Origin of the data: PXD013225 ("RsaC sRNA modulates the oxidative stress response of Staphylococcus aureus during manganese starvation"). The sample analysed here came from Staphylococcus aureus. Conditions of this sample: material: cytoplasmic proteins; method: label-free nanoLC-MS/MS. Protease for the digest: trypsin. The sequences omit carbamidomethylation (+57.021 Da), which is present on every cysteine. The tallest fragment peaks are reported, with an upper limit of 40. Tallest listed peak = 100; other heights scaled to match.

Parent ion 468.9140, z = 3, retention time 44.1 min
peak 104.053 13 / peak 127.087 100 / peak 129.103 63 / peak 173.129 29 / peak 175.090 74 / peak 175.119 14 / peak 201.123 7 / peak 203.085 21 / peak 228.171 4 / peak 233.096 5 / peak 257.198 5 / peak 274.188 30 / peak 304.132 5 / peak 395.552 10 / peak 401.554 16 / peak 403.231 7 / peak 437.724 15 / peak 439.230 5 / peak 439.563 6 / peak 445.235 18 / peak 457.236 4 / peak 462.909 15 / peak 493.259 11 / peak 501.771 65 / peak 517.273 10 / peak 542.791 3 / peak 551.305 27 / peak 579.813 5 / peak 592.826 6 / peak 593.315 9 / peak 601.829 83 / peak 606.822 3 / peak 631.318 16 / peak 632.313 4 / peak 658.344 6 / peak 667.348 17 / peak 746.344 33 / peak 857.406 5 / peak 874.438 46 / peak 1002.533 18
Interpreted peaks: 175.119 -> y1; 274.188 -> y2; 403.231 -> y3; 517.273 -> y4; 631.318 -> y5; 746.344 -> y6; 874.438 -> y7; 437.724 -> y7^2; 1002.533 -> y8; 501.771 -> y8^2; 551.305 -> y9^2; 601.829 -> y10^2; 401.554 -> y10^3; 667.348 -> y11^2; 445.235 -> y11^3; 203.085 -> b2; 304.132 -> b3; 857.406 -> y7-17; 493.259 -> y8-17^2; 542.791 -> y9-17^2; 592.826 -> y10-18^2; 593.315 -> y10-17^2; 658.344 -> y11-18^2; 175.090 -> a2; 462.909 -> precursor-18^3; 173.129 -> internal TV-28; 201.123 -> internal TV; 228.171 -> internal VK; 233.096 -> internal MT; 257.198 -> internal KK; 104.053 -> immonium M
Peptide call: AMTVKKDNNEVR, 0.99
PTMs: none
Explained intensity: 76%
Bonds covered: 11 of 11
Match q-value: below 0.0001
From protein: UPF0457 protein SAV2173 (SAV2173, Q931G8)
Protein's organism: Staphylococcus aureus
Stretches of unproven order: none